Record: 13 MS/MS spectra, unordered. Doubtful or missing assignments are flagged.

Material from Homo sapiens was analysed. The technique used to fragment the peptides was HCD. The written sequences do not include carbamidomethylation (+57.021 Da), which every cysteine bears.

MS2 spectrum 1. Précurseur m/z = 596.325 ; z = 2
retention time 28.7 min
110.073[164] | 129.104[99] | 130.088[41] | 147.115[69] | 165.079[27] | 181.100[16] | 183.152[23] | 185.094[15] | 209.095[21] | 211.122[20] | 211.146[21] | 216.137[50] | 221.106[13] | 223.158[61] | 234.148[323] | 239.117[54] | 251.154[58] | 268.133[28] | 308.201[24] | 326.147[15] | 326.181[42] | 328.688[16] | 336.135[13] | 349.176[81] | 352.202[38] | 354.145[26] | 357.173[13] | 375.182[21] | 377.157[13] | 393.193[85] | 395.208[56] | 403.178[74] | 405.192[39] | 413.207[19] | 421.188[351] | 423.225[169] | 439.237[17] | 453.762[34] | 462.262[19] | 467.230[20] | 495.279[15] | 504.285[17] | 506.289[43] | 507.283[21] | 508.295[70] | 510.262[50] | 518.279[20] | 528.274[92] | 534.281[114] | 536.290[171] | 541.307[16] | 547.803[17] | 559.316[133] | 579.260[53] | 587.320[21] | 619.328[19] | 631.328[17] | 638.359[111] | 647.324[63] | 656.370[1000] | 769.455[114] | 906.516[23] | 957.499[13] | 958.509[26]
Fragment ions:
147.115 y1+ +K
234.148 y2+ +S
349.176 y3+ +D
462.262 y4+ +L
559.316 y5+ +P
656.370 y6+ +P
328.688 y6++
769.455 y7+ +I
906.516 y8+ +H
453.762 y8++
504.285 y9++ +T
547.803 y10++ +S
185.094 b2+ +PS
536.290 b5+ +THI
958.509 b9+
129.104 y1-H2O+
130.088 y1-NH3+
216.137 y2-H2O+
541.307 y5-H2O+
638.359 y6-H2O+
495.279 y9-H2O++
268.133 b3-H2O+
405.192 b4-H2O+
518.279 b5-H2O+
508.295 a5+
587.320 precursor-H2O++
183.152 int IP-CO
211.122 int TH-CO
211.146 int IP
221.106 int TH-H2O
223.158 int HI-CO
239.117 int TH
251.154 int HI
308.201 int IPP
352.202 int THI
413.207 int PLDS
439.237 int STHI
510.262 int PPLDS
110.073 imm. H
Leading candidate: PSTHIPPLDSK
How sure: firm
Mods: none | Share of listed intensity explained: 69% | Protein: Protein phosphatase 1 regulatory subunit 1A (PPP1R1A, Q13522) | Residues whose order the peaks leave open: none

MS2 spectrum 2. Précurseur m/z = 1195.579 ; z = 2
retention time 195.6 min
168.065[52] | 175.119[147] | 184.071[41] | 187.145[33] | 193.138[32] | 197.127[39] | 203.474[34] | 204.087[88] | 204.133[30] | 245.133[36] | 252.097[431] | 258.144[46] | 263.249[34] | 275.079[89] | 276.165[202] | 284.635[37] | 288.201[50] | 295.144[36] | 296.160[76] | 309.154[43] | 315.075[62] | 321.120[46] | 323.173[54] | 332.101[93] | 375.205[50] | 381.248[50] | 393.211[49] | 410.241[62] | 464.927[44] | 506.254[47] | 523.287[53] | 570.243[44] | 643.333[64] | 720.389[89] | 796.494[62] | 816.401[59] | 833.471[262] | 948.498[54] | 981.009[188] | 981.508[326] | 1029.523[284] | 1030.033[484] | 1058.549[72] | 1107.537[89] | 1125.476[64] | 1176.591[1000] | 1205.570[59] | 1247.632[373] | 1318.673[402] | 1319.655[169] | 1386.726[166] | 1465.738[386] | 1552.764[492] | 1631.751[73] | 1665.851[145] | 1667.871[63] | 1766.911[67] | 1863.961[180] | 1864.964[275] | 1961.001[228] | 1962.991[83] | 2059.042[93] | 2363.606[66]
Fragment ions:
175.119 y1+ +R
276.165 y2+ +T
506.254 y4+ +TE
720.389 y6+ +TL
833.471 y7+ +I
948.498 y8+ +D
1176.591 y10+ +PM
1247.632 y11+ +A
1318.673 y12+ +A
1465.738 y13+ +F
1552.764 y14+ +S
1665.851 y15+ +L
1766.911 y16+ +T
1863.961 y17+ +P
1961.001 y18+ +P
981.009 y18++
1029.523 y19++ +P
275.079 b2+ +NC
332.101 b3+ +G
315.075 b3-NH3+
296.160 int PPT
393.211 int PPPT
981.508 y18++ iso1
1030.033 y19++ iso1
1864.964 y17+ iso1
Leading candidate: NCGPPPTLSFAAPMDITLTETR as its M+1 isotope
How sure: good
Mods: only the fixed ones | Share of listed intensity explained: 69% | Protein: C4b-binding protein alpha chain (C4BPA, P04003) | Residues whose order the peaks leave open: N1-C2, P13-M14, T17-L18, T19-E20

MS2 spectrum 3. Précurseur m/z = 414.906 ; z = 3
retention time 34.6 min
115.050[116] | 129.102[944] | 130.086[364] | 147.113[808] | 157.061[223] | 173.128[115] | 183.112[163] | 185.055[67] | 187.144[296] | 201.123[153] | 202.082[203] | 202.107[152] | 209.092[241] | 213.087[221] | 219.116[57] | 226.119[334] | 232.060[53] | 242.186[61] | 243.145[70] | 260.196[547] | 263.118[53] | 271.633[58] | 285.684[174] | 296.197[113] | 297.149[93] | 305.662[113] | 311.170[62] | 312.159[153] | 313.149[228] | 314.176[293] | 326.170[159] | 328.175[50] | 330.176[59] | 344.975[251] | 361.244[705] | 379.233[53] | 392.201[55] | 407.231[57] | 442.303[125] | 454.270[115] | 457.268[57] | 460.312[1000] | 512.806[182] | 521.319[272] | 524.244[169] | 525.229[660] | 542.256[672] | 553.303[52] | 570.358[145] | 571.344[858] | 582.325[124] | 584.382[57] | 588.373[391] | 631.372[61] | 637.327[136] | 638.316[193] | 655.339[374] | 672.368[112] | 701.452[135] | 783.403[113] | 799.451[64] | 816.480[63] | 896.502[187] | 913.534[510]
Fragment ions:
147.113 y1+ +K
260.196 y2+ +I
361.244 y3+ +T
460.312 y4+ +V
588.373 y5+ +Q
701.452 y6+ +L
816.480 y7+ +D
913.534 y8+ +P
457.268 y8++
521.319 y9++ +K
202.082 b2+ +SN
330.176 b3+ +K
542.256 b5+ +PD
271.633 b5++
655.339 b6+ +L
328.175 b6++
783.403 b7+ +Q
392.201 b7++
129.102 y1-H2O+
130.086 y1-NH3+
242.186 y2-H2O+
442.303 y4-H2O+
570.358 y5-H2O+
571.344 y5-NH3+
285.684 y5-H2O++
799.451 y7-NH3+
896.502 y8-NH3+
512.806 y9-NH3++
185.055 b2-NH3+
313.149 b3-NH3+
524.244 b5-H2O+
525.229 b5-NH3+
263.118 b5-NH3++
637.327 b6-H2O+
638.316 b6-NH3+
173.128 int VT-CO
183.112 int VT-H2O
201.123 int VT
213.087 int PD
243.145 int NK
326.170 int PDL
Leading candidate: SNKPDLQVTIK
How sure: firm
Mods: none | Share of listed intensity explained: 78% | Protein: Interferon regulatory factor 2 (IRF2, P14316) | Residues whose order the peaks leave open: S1-N2

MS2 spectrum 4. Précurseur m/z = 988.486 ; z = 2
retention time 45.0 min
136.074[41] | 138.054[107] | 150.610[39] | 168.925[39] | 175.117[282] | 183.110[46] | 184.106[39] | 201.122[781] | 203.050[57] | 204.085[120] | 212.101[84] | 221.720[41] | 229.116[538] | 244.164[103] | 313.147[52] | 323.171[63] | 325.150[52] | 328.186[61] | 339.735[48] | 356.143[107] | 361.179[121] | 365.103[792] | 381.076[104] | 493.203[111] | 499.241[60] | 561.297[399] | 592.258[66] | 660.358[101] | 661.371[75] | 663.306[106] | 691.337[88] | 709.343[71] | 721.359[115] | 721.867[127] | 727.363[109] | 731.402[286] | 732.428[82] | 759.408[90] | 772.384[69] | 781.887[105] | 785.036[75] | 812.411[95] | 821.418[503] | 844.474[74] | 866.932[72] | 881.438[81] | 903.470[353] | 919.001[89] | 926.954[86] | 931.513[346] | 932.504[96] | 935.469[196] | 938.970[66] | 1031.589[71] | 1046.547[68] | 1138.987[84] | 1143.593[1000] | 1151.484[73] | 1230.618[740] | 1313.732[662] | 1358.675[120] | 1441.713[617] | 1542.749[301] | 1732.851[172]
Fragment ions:
175.117 y1+ +R
361.179 y3+ +GE
561.297 y5+ +SL
660.358 y6+ +V
731.402 y7+ +A
844.474 y8+ +L
931.513 y9+ +S
1046.547 y10+ +D
1143.593 y11+ +P
1230.618 y12+ +S
1358.675 y13+ +Q
1441.713 y14-H2O+
721.359 y14-H2O++
313.147 int QSP
328.186 int DIV
Leading candidate: GDIVMTQSPDSLAVSLGER as its M+1 isotope
How sure: tentative
Next best: GDIVMTQ(deam)SPDSLAVSLGER, speculative
Protein: Immunoglobulin kappa variable 4-1 (IGKV4-1, P06312)

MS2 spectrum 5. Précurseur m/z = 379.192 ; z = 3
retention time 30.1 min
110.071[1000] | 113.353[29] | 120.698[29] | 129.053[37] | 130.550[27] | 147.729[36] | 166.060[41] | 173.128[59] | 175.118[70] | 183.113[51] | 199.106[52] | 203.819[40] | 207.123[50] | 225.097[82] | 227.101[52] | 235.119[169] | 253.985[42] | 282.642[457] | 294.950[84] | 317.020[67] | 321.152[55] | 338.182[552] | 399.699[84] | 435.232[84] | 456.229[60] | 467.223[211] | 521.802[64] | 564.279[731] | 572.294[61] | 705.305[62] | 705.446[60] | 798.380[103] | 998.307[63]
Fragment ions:
175.118 y1+ +R
467.223 y3+ +EY
564.279 y4+ +P
282.642 y4++
225.097 b2+ +HS
338.182 b3+ +I
435.232 b4+ +P
572.294 b5+ +H
798.380 b7+ +PE
399.699 b7++
321.152 y2-NH3+
199.106 int PE-CO
207.123 int PH-CO
227.101 int PE
235.119 int PH
110.071 imm. H
Leading candidate: HSIPHPEYR
How sure: firm
Mods: none | Share of listed intensity explained: 82% | Protein: Kallikrein-13 (KLK13, Q9UKR3) | Residues whose order the peaks leave open: H1-S2

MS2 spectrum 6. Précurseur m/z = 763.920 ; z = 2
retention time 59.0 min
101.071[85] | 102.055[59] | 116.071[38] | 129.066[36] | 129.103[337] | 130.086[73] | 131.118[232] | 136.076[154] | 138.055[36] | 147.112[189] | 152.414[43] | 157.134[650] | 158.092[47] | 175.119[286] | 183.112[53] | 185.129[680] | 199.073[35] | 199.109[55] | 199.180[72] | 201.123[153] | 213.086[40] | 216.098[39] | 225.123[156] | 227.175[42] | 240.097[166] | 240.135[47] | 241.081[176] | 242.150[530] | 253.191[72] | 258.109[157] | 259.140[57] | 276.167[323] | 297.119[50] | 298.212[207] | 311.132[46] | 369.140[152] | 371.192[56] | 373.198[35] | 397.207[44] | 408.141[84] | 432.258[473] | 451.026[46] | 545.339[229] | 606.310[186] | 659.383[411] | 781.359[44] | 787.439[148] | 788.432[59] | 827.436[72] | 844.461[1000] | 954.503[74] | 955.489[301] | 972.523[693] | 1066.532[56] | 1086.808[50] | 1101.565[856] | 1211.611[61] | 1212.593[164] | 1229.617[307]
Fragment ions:
175.119 y1+ +R
276.167 y2+ +T
432.258 y4+ +GV
545.339 y5+ +L
659.383 y6+ +N
787.439 y7+ +Q
844.461 y8+ +G
972.523 y9+ +Q
1101.565 y10+ +E
1229.617 y11+ +Q
185.129 b2+ +AL
298.212 b3+ +L
158.092 y1-NH3+
259.140 y2-NH3+
827.436 y8-NH3+
954.503 y9-H2O+
955.489 y9-NH3+
1211.611 y11-H2O+
1212.593 y11-NH3+
606.310 y11-H2O++
157.134 a2+
183.112 int VT-H2O
199.180 int LL-CO
201.123 int VT
227.175 int LL
240.097 int QE-H2O
242.150 int LQ
258.109 int QE
371.192 int LQE
101.071 imm. Q
102.055 imm. E
Leading candidate: ALLQEQGQNLGVTR
How sure: firm
Mods: none | Share of listed intensity explained: 78% | Protein: Keratin, type II cytoskeletal 79 (KRT79, Q5XKE5) | Residues whose order the peaks leave open: A1-L2, G11-V12

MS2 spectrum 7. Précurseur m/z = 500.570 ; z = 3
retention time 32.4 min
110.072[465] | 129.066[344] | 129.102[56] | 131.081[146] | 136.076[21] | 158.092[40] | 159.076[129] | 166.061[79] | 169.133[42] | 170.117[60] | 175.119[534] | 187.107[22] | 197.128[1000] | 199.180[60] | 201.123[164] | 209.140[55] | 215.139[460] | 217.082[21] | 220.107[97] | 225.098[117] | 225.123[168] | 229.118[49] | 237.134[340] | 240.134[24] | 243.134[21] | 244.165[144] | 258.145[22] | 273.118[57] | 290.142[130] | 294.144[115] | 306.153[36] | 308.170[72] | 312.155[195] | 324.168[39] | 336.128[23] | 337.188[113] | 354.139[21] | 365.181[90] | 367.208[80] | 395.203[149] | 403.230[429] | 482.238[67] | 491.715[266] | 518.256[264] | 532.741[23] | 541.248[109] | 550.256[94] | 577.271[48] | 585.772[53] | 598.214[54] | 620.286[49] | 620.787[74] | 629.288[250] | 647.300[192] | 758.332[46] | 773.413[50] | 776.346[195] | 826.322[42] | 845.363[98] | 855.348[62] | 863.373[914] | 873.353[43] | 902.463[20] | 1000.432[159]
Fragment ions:
175.119 y1+ +R
403.230 y3+ +ID
518.256 y4+ +D
647.300 y5+ +E
776.346 y6+ +E
863.373 y7+ +S
1000.432 y8+ +H
550.256 y9++ +V
585.772 y10++ +A
629.288 y11++ +S
243.134 b2+ +Q(deam)I
158.092 y1-NH3+
273.118 y2-NH3+
758.332 y6-H2O+
845.363 y7-H2O+
491.715 y8-H2O++
541.248 y9-H2O++
620.286 y11-H2O++
225.123 b2-H2O+
312.155 b3-H2O+
215.139 a2+
131.081 int SA-CO
159.076 int SA
201.123 int IS
209.140 int VH-CO
217.082 int SE
225.098 int HS
229.118 int DI
237.134 int VH
240.134 int SAV-H2O
258.145 int SAV
306.153 int VHS-H2O
308.170 int AVH
324.168 int VHS
336.128 int HSE-H2O
354.139 int HSE
395.203 int SAVH
110.072 imm. H
620.787 y11-H2O++ iso1
Leading candidate: Q(deam)ISAVHSEEDIDR
How sure: firm
Mods: deamidation on Q1 | Share of listed intensity explained: 70% | Protein: 2-amino-3-ketobutyrate coenzyme A ligase, mitochondrial (GCAT, O75600) | Residues whose order the peaks leave open: Q1-I2, I11-D12

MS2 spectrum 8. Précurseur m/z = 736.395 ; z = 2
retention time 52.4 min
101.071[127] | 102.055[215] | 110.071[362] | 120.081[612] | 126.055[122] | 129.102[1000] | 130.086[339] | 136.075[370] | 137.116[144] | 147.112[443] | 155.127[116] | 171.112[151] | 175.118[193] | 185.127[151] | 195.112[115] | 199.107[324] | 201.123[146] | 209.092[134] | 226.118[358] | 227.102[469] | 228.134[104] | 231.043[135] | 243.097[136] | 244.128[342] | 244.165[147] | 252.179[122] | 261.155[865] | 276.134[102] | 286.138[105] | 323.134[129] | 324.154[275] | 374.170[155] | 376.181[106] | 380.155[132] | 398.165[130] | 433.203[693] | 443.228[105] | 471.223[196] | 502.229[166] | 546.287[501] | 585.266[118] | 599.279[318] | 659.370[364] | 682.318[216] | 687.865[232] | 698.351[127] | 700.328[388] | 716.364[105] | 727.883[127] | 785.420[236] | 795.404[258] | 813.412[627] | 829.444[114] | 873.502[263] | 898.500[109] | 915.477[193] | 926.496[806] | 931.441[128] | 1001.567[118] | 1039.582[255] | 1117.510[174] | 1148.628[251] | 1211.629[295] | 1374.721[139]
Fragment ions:
147.112 y1+ +K
261.155 y2+ +N
376.181 y3+ +D
433.203 y4+ +G
546.287 y5+ +I
659.370 y6+ +I
873.502 y8+ +TI
1001.567 y9+ +Q
1148.628 y10+ +F
1374.721 y12+ +PE
687.865 y12++
195.112 b2+ +PP
324.154 b3+ +E
471.223 b4+ +F
599.279 b5+ +Q
700.328 b6+ +T
813.412 b7+ +I
926.496 b8+ +I
1039.582 b9+ +I
1211.629 b11+ +GD
129.102 y1-H2O+
130.086 y1-NH3+
244.128 y2-NH3+
682.318 b6-H2O+
795.404 b7-H2O+
443.228 a4+
785.420 a7+
898.500 a8+
727.883 precursor-NH3++
171.112 int IG
199.107 int PE-CO
209.092 int PE-H2O
227.102 int PE
276.134 int FQ
286.138 int IGD
374.170 int PEF
502.229 int PEFQ
716.364 int PEFQTI
101.071 imm. Q
102.055 imm. E
120.081 imm. F
Leading candidate: PPEFQTIIIGDNK
How sure: firm
Mods: none | Share of listed intensity explained: 77% | Protein: Histone PARylation factor 1 (HPF1, Q9NWY4) | Residues whose order the peaks leave open: none

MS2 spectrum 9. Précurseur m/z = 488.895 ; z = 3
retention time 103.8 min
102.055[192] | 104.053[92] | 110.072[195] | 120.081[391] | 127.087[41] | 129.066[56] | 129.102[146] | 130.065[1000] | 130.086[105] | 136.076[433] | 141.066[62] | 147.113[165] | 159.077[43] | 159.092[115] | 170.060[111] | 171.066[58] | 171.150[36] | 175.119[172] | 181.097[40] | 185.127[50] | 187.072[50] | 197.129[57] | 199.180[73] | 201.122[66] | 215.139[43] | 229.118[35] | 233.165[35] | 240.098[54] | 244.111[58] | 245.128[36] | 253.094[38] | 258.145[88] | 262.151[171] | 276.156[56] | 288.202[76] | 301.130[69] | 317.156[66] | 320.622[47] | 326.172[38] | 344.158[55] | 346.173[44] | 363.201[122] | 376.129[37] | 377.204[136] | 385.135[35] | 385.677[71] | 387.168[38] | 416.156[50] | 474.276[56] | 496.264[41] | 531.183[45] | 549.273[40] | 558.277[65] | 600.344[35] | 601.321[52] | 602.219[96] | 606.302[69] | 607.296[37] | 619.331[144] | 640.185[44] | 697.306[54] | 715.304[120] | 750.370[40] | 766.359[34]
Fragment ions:
147.113 y1+ +K
276.156 y2+ +E
377.204 y3+ +T
619.331 y5+ +EI
750.370 y6+ +M
558.277 y9++ +HDL
187.072 b2+ +AD
602.219 b5+ +YHD
715.304 b6+ +L
129.102 y1-H2O+
130.086 y1-NH3+
258.145 y2-H2O+
601.321 y5-H2O+
549.273 y9-H2O++
159.077 a2+
416.156 int DYH
531.183 int DYHD
102.055 imm. E
104.053 imm. M
110.072 imm. H
136.076 imm. Y
Leading candidate: ADYHDLMEITEK
How sure: firm
Mods: none | Share of listed intensity explained: 38% | Protein: Lysine--tRNA ligase (KARS1, Q15046) | Residues whose order the peaks leave open: A1-D2, H4-D5, E8-I9

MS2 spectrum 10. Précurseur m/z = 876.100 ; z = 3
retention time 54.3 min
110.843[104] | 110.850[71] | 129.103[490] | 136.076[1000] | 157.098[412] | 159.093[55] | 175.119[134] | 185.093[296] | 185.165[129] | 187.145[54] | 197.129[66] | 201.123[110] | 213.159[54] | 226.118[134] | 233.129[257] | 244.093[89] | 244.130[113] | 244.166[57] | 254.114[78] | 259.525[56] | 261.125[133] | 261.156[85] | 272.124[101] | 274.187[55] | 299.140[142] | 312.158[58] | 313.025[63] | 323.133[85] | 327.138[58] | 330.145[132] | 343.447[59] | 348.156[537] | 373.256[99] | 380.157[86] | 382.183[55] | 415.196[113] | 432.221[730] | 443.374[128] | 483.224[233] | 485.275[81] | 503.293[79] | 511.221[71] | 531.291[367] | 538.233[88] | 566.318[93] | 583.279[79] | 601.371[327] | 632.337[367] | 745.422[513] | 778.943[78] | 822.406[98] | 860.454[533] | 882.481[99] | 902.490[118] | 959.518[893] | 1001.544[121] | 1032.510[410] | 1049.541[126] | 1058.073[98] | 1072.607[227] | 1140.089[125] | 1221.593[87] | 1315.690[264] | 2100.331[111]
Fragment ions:
261.156 y2+ +NK
432.221 y4+ +GN
531.291 y5+ +V
632.337 y6+ +T
745.422 y7+ +L
860.454 y8+ +D
959.518 y9+ +V
1072.607 y10+ +I
1315.690 y12+ +DQ
778.943 y14++ +LK
1140.089 y20++
185.093 b2+ +SP
348.156 b3+ +Y
511.221 b4+ +Y
129.103 y1-H2O+
244.130 y2-NH3+
415.196 y4-NH3+
1049.541 y19-H2O++
330.145 b3-H2O+
157.098 a2+
483.224 a4+
185.165 int IV-CO
201.123 int TV
213.159 int IV
233.129 int PY-CO
244.093 int DQ
261.125 int PY
485.275 int LKDQ
136.076 imm. Y
Leading candidate: SPYYN(deam)TIDDLKDQIVDLTVGNNK
How sure: firm
Mods: deamidation on N5 | Share of listed intensity explained: 70% | Protein: Keratin, type I cytoskeletal 9 (KRT9, P35527) | Residues whose order the peaks leave open: S1-P2, N5-D9, L10-K11, D12-Q13, G20-N21, N22-K23

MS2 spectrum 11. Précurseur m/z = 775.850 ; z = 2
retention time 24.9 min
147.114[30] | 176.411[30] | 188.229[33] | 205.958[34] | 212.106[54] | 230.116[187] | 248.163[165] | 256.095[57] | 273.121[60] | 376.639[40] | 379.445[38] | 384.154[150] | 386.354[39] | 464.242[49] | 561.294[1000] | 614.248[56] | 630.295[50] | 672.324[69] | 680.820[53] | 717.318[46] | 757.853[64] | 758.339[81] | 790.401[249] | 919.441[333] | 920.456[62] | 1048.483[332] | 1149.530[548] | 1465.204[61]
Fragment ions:
147.114 y1+ +K
248.163 y2+ +T
464.242 y4+ +SE
561.294 y5+ +P
790.401 y7+ +TQ
919.441 y8+ +E
1048.483 y9+ +E
1149.530 y10+ +T
672.324 y6-NH3+
630.295 y11-H2O++
680.820 y12-H2O++
256.095 b3-H2O+
384.154 b4-H2O+
614.248 b6-H2O+
212.106 int TQ-H2O
230.116 int TQ
Leading candidate: GDTQTEETQPSETK
How sure: firm
Mods: none | Share of listed intensity explained: 85% | Protein: Eukaryotic translation initiation factor 2 subunit 2 (EIF2S2, P20042) | Residues whose order the peaks leave open: G1-Q4, T8-Q9, S11-E12

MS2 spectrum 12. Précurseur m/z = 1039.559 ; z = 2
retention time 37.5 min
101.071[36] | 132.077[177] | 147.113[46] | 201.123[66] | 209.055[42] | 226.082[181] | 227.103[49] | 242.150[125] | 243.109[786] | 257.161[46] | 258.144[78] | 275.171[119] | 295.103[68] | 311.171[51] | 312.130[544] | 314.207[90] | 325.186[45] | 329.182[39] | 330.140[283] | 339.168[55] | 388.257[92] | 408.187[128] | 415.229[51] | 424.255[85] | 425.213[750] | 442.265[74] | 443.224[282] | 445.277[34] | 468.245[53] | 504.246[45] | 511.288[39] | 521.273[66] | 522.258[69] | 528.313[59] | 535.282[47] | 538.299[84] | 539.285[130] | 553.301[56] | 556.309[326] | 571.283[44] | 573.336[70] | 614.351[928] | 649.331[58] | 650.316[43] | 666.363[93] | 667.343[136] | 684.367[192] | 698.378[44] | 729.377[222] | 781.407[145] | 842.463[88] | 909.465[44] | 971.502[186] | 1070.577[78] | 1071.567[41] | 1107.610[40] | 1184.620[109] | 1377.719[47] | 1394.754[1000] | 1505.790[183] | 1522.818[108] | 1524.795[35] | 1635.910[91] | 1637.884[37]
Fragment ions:
147.113 y1+ +K
275.171 y2+ +Q
388.257 y3+ +I
614.351 y5+ +PE
729.377 y6+ +D
842.463 y7+ +I
971.502 y8+ +E
1070.577 y9+ +V
1184.620 y10+ +N
1394.754 y12+ +PL
1522.818 y13+ +Q
1635.910 y14+ +L
243.109 b2+ +NQ
330.140 b3+ +S
443.224 b4+ +L
556.309 b5+ +L
684.367 b6+ +Q
1107.610 b10+
257.161 y2-H2O+
258.144 y2-NH3+
1377.719 y12-NH3+
1505.790 y13-NH3+
226.082 b2-NH3+
312.130 b3-H2O+
425.213 b4-H2O+
538.299 b5-H2O+
539.285 b5-NH3+
666.363 b6-H2O+
667.343 b6-NH3+
415.229 a4+
528.313 a5+
201.123 int SL
227.103 int PE
242.150 int LQ
311.171 int QSL-H2O
314.207 int SLL
325.186 int PLN
329.182 int QSL
424.255 int PLNV
442.265 int QSLL
468.245 int PEIQ
553.301 int PLNVE
101.071 imm. Q
Leading candidate: NQSLLQPLNVEIDPEIQK
How sure: firm
Mods: none | Share of listed intensity explained: 86% | Protein: Keratin, type II cytoskeletal 1 (KRT1, P04264) | Residues whose order the peaks leave open: N1-Q2, P7-L8, P14-E15

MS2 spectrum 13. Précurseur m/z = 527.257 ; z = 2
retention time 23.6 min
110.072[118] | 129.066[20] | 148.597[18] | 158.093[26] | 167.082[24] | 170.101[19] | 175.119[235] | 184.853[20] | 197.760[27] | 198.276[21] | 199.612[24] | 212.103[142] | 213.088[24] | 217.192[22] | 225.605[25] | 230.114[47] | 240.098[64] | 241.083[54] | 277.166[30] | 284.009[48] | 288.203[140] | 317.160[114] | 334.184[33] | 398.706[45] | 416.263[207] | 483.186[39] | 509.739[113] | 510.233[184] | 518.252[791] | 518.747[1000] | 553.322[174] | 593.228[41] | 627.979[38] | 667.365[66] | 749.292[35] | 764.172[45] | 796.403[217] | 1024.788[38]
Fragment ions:
175.119 y1+ +R
288.203 y2+ +L
416.263 y3+ +Q
553.322 y4+ +H
277.166 y4++
667.365 y5+ +N
334.184 y5++
796.403 y6+ +E
398.706 y6++
158.093 y1-NH3+
240.098 b2-H2O+
241.083 b2-NH3+
483.186 b4-H2O+
749.292 b6-NH3+
230.114 a2+
518.252 precursor-H2O++
518.747 precursor-NH3++
110.072 imm. H
Leading candidate: QEENHQLR
How sure: firm
Mods: none | Share of listed intensity explained: 77% | Protein: RUN and FYVE domain-containing protein 2 (RUFY2, Q8WXA3) | Residues whose order the peaks leave open: Q1-E2